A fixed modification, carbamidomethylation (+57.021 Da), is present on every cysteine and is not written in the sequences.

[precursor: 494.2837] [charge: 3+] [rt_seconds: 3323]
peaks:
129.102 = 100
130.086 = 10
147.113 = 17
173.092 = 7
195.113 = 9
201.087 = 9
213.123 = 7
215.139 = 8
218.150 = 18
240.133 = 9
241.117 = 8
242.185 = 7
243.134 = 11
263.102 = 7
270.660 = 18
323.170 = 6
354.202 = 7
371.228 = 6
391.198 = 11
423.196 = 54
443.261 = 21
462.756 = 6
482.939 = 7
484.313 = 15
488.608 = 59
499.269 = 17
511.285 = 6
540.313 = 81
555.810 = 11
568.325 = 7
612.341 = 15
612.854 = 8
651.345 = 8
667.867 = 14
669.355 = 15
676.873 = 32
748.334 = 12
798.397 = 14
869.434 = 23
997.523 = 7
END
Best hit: KEILKAEEPPQAK (99%)
Modified residues: none
Calculated mass: 1479.8297 Da
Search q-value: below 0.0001
Precursor neutral mass: 1479.829 Da
Residues whose order the peaks leave open: E2-I3
Peaks accounted for: y1-H2O (129.102); y1-NH3 (130.086); y1 (147.113); internal AE-CO (173.092); internal PP (195.113); internal AE (201.087); internal EI-CO (215.139); y2 (218.150); b2-H2O (240.133); b2-NH3 (241.117); internal LK (242.185); internal EI (243.134); y5++ (270.660); internal PPQ (323.170); b3-NH3 (354.202); b3 (371.228); y4 (443.261); b8-NH3++ (462.756); b4 (484.313); p-NH3+++ (488.608); y9++ (499.269); b9-NH3++ (511.285); y5 (540.313); y10++ (555.810); b10++ (568.325); y6-H2O (651.345); b12++ (667.867); y6 (669.355); y12++ (676.873); y7 (798.397); y8 (869.434); y9 (997.523)

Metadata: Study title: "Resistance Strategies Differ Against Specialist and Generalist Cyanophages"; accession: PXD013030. Protein cleavage by trypsin. These are HCD spectra acquired on Q Exactive.